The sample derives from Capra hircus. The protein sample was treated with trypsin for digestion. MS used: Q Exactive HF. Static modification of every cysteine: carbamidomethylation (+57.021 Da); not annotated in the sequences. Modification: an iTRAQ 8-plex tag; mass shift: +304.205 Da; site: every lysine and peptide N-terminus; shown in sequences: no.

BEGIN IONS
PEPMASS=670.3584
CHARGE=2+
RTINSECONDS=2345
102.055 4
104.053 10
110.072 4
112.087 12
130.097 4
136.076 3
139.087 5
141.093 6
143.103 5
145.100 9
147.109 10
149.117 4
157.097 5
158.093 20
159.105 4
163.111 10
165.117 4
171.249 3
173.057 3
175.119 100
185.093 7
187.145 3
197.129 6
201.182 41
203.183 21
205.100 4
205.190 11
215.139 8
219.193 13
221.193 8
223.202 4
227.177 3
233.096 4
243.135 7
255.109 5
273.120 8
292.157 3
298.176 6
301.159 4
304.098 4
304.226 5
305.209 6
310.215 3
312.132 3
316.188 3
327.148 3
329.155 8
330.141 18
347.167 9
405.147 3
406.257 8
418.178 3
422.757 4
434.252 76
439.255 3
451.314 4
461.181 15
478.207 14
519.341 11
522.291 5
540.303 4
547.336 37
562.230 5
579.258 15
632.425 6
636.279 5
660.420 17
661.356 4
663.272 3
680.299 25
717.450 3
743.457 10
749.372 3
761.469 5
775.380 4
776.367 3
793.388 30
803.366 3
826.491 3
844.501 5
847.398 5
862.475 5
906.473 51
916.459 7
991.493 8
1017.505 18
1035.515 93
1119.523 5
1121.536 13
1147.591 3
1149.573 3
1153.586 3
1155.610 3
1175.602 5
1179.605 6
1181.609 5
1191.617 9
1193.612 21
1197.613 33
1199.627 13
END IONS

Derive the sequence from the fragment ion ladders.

Precursor: m/z 670.3584; charge: 2+; neutral mass: 1338.702 Da.

y-ion series, C-terminus onward, starting at 19.018 (water plus a proton):
y1 175.119: +156.101 = R
y3 347.167: +172.048 = tentatively D + G, order unknown
y4 478.207: +131.040 = M
y5 579.258: +101.051 = T
y6 680.299: +101.041 = T
y7 793.388: +113.089 = L/I
y8 906.473: +113.085 = L/I
Taking the last y ion from MH+ leaves 433.24 = E with the terminal +304.21

b ions, from the N-terminus, starting at a proton (1.007):
b1 434.252: +433.245 = E with the terminal +304.21
b2 547.336: +113.084 = L/I
b3 660.420: +113.084 = L/I
b4 761.469: +101.049 = T

Reading, N- to C-terminus: ELLTTM(172.048 Da)R (unresolved stretches are given as masses). Mass does not tell L from I, so L stands for either.

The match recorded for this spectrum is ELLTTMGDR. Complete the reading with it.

GD accounts for the 172.048 gap (calc. 172.048).
Calculated mass 1338.712 Da; observed 1338.702 Da.

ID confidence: near certain
Fragment assignments: 175.119 is y(1) | 434.252 is b(1) | 906.473 is y(8) | 547.336 is b(2) | 793.388 is y(7) | 680.299 is y(6) | 158.093 is y(1)-NH3 | 330.141 is y(3)-NH3 | 660.420 is b(3) | 579.258 is y(5) | 461.181 is y(4)-NH3 | 478.207 is y(4) | 112.087 is imm R-NH3 | 519.341 is a(2) | 104.053 is imm M | 743.457 is b(4)-H2O | 347.167 is y(3) | 329.155 is y(3)-H2O | 273.120 is y(2)-NH3 | 406.257 is a(1) | 215.139 is internal-LT | 298.176 is internal-LTT-H2O | 197.129 is internal-LT-H2O | 632.425 is a(3) | 305.209 is intact tag | 844.501 is b(5)-H2O | 761.469 is b(4) | 562.230 is y(5)-NH3 | 661.356 is precursor-H2O^2+ | 304.098 is internal-MGD | 102.055 is imm E | 233.096 is internal-TM | 775.380 is y(7)-H2O | 205.100 is internal-TM-CO | 227.177 is internal-LL | 663.272 is y(6)-NH3 | 187.145 is internal-LT-CO | 776.367 is y(7)-NH3 | 1147.591 is b(8)-H2O | 173.057 is internal-GD | 316.188 is internal-LTT